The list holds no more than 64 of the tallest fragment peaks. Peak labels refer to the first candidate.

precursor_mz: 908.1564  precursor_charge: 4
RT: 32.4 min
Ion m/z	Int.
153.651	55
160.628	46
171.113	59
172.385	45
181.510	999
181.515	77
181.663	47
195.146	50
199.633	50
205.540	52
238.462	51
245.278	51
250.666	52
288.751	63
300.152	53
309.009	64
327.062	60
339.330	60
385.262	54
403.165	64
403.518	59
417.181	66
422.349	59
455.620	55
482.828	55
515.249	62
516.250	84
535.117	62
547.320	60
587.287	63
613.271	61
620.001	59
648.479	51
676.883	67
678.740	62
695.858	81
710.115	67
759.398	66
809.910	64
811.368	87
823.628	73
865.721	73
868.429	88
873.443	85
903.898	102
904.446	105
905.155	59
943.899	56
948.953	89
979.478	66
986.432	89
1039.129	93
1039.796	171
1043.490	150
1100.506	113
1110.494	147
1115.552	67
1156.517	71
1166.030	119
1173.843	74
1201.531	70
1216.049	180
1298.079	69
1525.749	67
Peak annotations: 547.320 y5, 873.443 y8, 1115.552 y10, 695.858 y12^2, 809.910 y14^2, 948.953 y16^2, 1100.506 y19^2, 171.113 b2, 417.181 b4, 516.250 b5, 587.287 b6, 1156.517 y20-17^2, 903.898 precursor-17^4
Hits:
* IGMDVASSEFYTEDGMYDLDFKNQPNDGSQKK, fairly high, 90%
Molecular formula: C156H233N39O57S2; Share of listed intensity explained: 18%; Backbone bonds with an ion: 11 of 31; Measured neutral mass: 3628.596 Da; Order not fixed by the main ion series: I1-G2, M3-D4, S7-E13, D14-M16, Y17-D18, L19-D20, F21-K22, N23-Q24, P25-D27, G28-K32

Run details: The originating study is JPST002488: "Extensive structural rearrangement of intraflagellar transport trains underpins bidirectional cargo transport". Material from Chlamydomonas reinhardtii was analysed. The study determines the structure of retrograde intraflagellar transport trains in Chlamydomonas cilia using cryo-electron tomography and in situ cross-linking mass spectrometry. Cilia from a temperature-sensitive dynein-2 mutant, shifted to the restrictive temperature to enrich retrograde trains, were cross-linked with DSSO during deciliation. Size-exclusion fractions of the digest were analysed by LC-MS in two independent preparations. The sample: strain: CC-4422 (dhc1b-3, mt+); genotype: dhc1b-3 temperature-sensitive dynein-2 heavy chain mutant; material: cilia; treatment: 34 °C for 10 hours, in situ DSSO cross-linking; medium: Tris-acetate-phosphate (TAP); extract: DSSO cross-linked peptides, size exclusion chromatography fraction; fraction: SEC A4. The sample was digested using trypsin. Spectrometer: Orbitrap Eclipse.